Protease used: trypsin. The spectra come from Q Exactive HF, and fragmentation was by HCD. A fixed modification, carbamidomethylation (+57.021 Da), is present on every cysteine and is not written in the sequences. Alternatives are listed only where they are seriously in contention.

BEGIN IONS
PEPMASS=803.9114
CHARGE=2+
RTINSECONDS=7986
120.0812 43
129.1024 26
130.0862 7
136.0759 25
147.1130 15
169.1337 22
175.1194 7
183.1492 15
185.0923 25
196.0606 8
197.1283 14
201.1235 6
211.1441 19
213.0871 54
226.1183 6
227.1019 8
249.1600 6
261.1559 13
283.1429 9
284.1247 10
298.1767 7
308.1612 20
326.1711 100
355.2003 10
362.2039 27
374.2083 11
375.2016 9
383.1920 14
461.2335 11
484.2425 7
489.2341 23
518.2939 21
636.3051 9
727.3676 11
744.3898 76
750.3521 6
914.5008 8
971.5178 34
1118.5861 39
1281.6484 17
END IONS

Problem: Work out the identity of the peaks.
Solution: 147.1130 y1, 261.1559 y2, 362.2039 y3, 518.2939 y5, 744.3898 y7, 914.5008 y9, 971.5178 y10, 1118.5861 y11, 1281.6484 y12, 213.0871 b2, 326.1711 b3, 489.2341 b4, 636.3051 b5, 750.3521 b7, 129.1024 y1-H2O, 130.0862 y1-NH3, 727.3676 y7-NH3, 308.1612 b3-H2O, 185.0923 a2, 298.1767 a3, 183.1492 int. PL-CO, 201.1235 int. VT, 211.1441 int. PL, 227.1019 int. PE, 284.1247 int. PEG, 374.2083 int. PLY, 375.2016 int. FGGL, 383.1920 int. PEGV, 484.2425 int. PEGVT, 120.0812 immonium F, 136.0759 immonium Y

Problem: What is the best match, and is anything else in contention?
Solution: DPLYFGGLPEGVTNK
Estimated probability: 99%

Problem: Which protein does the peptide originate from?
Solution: Laminin-like protein epi-1 (epi-1, Q21313, Caenorhabditis elegans), residues 3608 to 3622; it is shared, with other genes numbering 1.

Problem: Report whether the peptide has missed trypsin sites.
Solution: No missed sites.